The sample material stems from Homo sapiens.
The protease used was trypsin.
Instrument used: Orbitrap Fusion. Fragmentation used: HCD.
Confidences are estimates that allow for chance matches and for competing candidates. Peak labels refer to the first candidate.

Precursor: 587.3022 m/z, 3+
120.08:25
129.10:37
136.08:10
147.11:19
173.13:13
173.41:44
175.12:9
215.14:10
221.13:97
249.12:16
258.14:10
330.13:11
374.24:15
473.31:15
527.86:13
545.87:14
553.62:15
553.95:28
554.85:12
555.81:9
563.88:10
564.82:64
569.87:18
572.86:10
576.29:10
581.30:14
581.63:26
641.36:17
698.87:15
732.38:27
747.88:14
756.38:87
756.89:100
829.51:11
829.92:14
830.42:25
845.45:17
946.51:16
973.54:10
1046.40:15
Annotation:
  147.11 y1 +K
  374.24 y3 +VQ
  473.31 y4 +V
  829.51 y7 +DKI
  641.36 y11++
  698.87 y12++ +D
  756.38 y13++ +D
  829.92 y14++ +F
  553.62 y14+++
  249.12 b2 +TF
  1046.40 b9
  129.10 y1-H2O
  258.14 y2-NH3
  747.88 y13-NH3++
  221.13 a2
  581.30 precursor-H2O+++
  581.63 precursor-NH3+++
  120.08 immonium F
  553.95 y14+++ isotope
  756.89 y13++ isotope
  830.42 y14++ isotope
Sequences that fit:
  TFDDHDTVDKIVVQK (0.99)
Mods: none; Precursor mass error: +3.4 ppm; Explained intensity: 65%; Bond coverage: 9 of 14; Neutral mass: 1758.885 Da